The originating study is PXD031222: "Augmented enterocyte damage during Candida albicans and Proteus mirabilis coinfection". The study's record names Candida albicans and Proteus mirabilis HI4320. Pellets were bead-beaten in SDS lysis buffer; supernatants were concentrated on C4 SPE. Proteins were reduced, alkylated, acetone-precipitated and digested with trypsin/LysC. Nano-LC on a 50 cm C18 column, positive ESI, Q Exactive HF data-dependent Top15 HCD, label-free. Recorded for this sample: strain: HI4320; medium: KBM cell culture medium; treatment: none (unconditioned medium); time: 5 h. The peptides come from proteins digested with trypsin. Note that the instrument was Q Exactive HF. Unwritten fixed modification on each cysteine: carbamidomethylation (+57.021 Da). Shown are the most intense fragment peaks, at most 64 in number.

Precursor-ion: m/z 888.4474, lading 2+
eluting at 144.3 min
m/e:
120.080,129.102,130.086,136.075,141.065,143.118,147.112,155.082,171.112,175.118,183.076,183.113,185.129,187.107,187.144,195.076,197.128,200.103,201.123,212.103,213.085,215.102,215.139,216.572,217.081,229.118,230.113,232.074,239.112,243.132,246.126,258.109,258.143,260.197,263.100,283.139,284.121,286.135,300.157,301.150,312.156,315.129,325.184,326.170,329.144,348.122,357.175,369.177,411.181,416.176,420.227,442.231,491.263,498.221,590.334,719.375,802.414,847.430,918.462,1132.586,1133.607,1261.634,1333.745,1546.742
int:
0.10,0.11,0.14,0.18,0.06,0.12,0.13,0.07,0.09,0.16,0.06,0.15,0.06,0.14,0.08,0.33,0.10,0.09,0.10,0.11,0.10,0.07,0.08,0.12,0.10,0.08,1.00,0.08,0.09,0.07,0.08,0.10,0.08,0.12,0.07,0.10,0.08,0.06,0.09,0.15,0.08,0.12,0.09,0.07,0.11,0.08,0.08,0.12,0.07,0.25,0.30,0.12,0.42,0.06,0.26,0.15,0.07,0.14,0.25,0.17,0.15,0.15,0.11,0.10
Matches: {"TQADVETLAQEVACLK": 0.99}
Modified residues: only the fixed ones
Molecular formula: C74H126N20O28S
Calculated monoisotopic mass: 1774.8771 Da
Precursor mass error: +1.8 ppm
Matched intensity: 66%
Bonds covered: 12 of 15
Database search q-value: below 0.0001
Observed mass: 1774.880 Da
Order not shown by the fragments: T1-Q2, E6-L8
Labelled peaks: 230.113 b2, 491.263 y4, 420.227 y3, 590.334 y5, 416.176 b4, 918.462 y8, 719.375 y6, 301.150 b3, 1261.634 y11, 847.430 y7, 130.086 y1-NH3, 187.107 internal-DV-CO, 147.112 y1, 260.197 y2, 442.231 internal-LAQE, 143.118 internal-VA-CO, 315.129 internal-QAD, 129.102 y1-H2O, 329.144 internal-AQE, 212.103 b2-H2O, 197.128 internal-TL-H2O, 201.123 internal-VE-CO, 283.139 b3-H2O, 213.085 b2-NH3, 258.109 internal-QE, 300.157 internal-EVA, 200.103 internal-QA, 171.112 internal-VA, 215.139 internal-TL, 229.118 internal-VE, 232.074 internal-AC, 284.121 b3-NH3, 187.144 internal-TL-CO, 357.175 internal-QEV, 215.102 internal-DV, 498.221 b5-NH3, 185.129 internal-LA